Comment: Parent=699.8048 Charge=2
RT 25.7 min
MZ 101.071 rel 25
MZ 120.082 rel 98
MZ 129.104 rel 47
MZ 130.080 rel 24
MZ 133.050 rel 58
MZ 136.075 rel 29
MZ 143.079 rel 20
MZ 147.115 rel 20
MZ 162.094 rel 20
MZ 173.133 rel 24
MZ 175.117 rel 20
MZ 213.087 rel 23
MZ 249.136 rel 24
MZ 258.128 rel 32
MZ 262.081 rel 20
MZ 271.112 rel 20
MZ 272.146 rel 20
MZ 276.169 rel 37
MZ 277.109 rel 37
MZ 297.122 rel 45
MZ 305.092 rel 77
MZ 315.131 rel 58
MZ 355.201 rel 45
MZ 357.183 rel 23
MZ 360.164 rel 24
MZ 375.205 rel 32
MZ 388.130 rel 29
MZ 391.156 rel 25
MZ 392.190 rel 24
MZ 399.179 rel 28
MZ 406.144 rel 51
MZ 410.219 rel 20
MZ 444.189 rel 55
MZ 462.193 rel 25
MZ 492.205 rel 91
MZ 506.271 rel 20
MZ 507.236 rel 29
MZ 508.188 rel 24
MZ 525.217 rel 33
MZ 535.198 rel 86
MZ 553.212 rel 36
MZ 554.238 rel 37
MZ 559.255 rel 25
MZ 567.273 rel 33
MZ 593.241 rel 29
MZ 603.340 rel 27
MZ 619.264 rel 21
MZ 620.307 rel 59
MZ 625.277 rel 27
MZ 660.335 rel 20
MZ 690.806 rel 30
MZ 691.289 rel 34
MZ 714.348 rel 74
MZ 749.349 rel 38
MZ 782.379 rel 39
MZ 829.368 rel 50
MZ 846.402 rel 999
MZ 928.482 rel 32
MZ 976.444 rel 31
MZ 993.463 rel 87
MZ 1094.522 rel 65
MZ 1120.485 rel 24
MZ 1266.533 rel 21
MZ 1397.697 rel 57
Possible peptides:
* SGC(+57.02)TFPEKPDFN, probability 0.99
Mods: carbamidomethylation on C3 | Molecular formula: C61H87N15O21S | Monoisotopic mass: 1397.5922 Da | Precursor error: +2.1 ppm | Bonds covered: 7 of 11 | Protein: Adenosine kinase (E5676_scaffold352G002590, A0A5A7TPJ2)
Peak labels:
MZ 101.071 rel 25 label unknown
MZ 120.082 rel 98 label imm. F
MZ 129.104 rel 47 label unknown
MZ 130.080 rel 24 label unknown
MZ 133.050 rel 58 label unknown
MZ 136.075 rel 29 label unknown
MZ 143.079 rel 20 label unknown
MZ 147.115 rel 20 label unknown
MZ 162.094 rel 20 label unknown
MZ 173.133 rel 24 label unknown
MZ 175.117 rel 20 label unknown
MZ 213.087 rel 23 label PD internal
MZ 249.136 rel 24 label unknown
MZ 258.128 rel 32 label unknown
MZ 262.081 rel 20 label unknown
MZ 271.112 rel 20 label unknown
MZ 272.146 rel 20 label unknown
MZ 276.169 rel 37 label unknown
MZ 277.109 rel 37 label unknown
MZ 297.122 rel 45 label unknown
MZ 305.092 rel 77 label b3
MZ 315.131 rel 58 label unknown
MZ 355.201 rel 45 label PEK internal
MZ 357.183 rel 23 label unknown
MZ 360.164 rel 24 label unknown
MZ 375.205 rel 32 label unknown
MZ 388.130 rel 29 label b4-H2O
MZ 391.156 rel 25 label unknown
MZ 392.190 rel 24 label unknown
MZ 399.179 rel 28 label unknown
MZ 406.144 rel 51 label b4
MZ 410.219 rel 20 label unknown
MZ 444.189 rel 55 label unknown
MZ 462.193 rel 25 label unknown
MZ 492.205 rel 91 label y4
MZ 506.271 rel 20 label unknown
MZ 507.236 rel 29 label unknown
MZ 508.188 rel 24 label unknown
MZ 525.217 rel 33 label a5
MZ 535.198 rel 86 label b5-H2O
MZ 553.212 rel 36 label b5
MZ 554.238 rel 37 label unknown
MZ 559.255 rel 25 label unknown
MZ 567.273 rel 33 label unknown
MZ 593.241 rel 29 label unknown
MZ 603.340 rel 27 label unknown
MZ 619.264 rel 21 label y10-NH3 2+
MZ 620.307 rel 59 label y5
MZ 625.277 rel 27 label unknown
MZ 660.335 rel 20 label unknown
MZ 690.806 rel 30 label p-H2O 2+
MZ 691.289 rel 34 label p-NH3 2+
MZ 714.348 rel 74 label PEKPDF internal
MZ 749.349 rel 38 label y6
MZ 782.379 rel 39 label unknown
MZ 829.368 rel 50 label y7-NH3
MZ 846.402 rel 999 label y7
MZ 928.482 rel 32 label unknown
MZ 976.444 rel 31 label y8-NH3
MZ 993.463 rel 87 label y8
MZ 1094.522 rel 65 label y9
MZ 1120.485 rel 24 label unknown
MZ 1266.533 rel 21 label b11
MZ 1397.697 rel 57 label unknown

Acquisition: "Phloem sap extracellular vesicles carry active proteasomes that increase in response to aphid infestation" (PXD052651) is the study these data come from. Taxon: Cucumis melo var. momordica. The sample: material: phloem sap extracellular vesicles. Cleaved with trypsin. Analysis was carried out on TripleTOF 5600.